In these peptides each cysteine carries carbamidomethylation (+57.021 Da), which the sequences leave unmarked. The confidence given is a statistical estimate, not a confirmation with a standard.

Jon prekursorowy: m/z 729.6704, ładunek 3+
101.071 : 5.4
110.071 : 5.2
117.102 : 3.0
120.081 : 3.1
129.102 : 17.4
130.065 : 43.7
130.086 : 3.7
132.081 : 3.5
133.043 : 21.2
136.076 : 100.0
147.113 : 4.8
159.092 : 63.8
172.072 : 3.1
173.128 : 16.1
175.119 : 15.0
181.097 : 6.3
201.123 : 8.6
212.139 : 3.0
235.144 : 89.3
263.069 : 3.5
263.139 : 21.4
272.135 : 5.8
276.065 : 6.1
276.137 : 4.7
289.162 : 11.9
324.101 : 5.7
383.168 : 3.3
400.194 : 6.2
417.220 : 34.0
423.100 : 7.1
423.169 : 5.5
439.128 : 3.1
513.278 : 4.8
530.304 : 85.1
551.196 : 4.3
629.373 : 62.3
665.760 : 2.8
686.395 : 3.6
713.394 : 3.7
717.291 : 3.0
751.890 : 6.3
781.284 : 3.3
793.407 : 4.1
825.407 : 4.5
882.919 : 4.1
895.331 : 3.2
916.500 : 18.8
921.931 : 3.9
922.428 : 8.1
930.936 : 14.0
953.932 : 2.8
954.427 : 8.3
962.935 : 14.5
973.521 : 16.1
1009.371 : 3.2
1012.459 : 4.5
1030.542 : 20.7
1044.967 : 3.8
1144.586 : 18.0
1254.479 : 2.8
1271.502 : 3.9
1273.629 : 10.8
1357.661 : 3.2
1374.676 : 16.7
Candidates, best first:
#1 VYCDM[+15.9949]KTENGGWTVIQNR [99%]
Modifications: oxidation on M5; Molecular formula: C92H143N27O31S2; Intensity explained: 85%; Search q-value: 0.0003; Organism: Mus musculus
Peaks accounted for:
101.071 : 5.4 immonium Q
110.071 : 5.2 unknown
117.102 : 3.0 unknown
120.081 : 3.1 unknown
129.102 : 17.4 unknown
130.065 : 43.7 unknown
130.086 : 3.7 unknown
132.081 : 3.5 unknown
133.043 : 21.2 immonium C(cam)
136.076 : 100.0 immonium Y
147.113 : 4.8 unknown
159.092 : 63.8 immonium W
172.072 : 3.1 internal NG
173.128 : 16.1 internal TV-CO
175.119 : 15.0 y1
181.097 : 6.3 unknown
201.123 : 8.6 internal TV
212.139 : 3.0 unknown
235.144 : 89.3 a2
263.069 : 3.5 internal DM[+15.9949]
263.139 : 21.4 b2
272.135 : 5.8 y2-NH3
276.065 : 6.1 internal CD
276.137 : 4.7 internal M[+15.9949]K
289.162 : 11.9 y2
324.101 : 5.7 internal YC
383.168 : 3.3 unknown
400.194 : 6.2 y3-NH3
417.220 : 34.0 y3
423.100 : 7.1 internal CDM[+15.9949]
423.169 : 5.5 b3
439.128 : 3.1 internal YCD
513.278 : 4.8 y4-NH3
530.304 : 85.1 y4
551.196 : 4.3 internal CDM[+15.9949]K
629.373 : 62.3 y5
665.760 : 2.8 unknown
686.395 : 3.6 unknown
713.394 : 3.7 y6-NH3
717.291 : 3.0 unknown
751.890 : 6.3 y13 2+
781.284 : 3.3 unknown
793.407 : 4.1 y14-CH4SO 2+
825.407 : 4.5 y14 2+
882.919 : 4.1 y15 2+
895.331 : 3.2 unknown
916.500 : 18.8 y7
921.931 : 3.9 unknown
922.428 : 8.1 unknown
930.936 : 14.0 y16-CH4SO 2+
953.932 : 2.8 y16-H2O 2+
954.427 : 8.3 y16-NH3 2+
962.935 : 14.5 y16 2+
973.521 : 16.1 y8
1009.371 : 3.2 unknown
1012.459 : 4.5 unknown
1030.542 : 20.7 y9
1044.967 : 3.8 unknown
1144.586 : 18.0 y10
1254.479 : 2.8 b11-NH3
1271.502 : 3.9 b11
1273.629 : 10.8 y11
1357.661 : 3.2 y12-NH3
1374.676 : 16.7 y12

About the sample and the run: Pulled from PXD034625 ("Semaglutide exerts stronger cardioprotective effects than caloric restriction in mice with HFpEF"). The sample under study is from Mus musculus. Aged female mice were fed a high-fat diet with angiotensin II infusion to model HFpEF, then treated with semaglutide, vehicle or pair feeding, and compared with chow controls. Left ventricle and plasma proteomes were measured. Experimental condition: material: blood plasma. Digestion protease: trypsin. The experiment used HCD for fragmentation.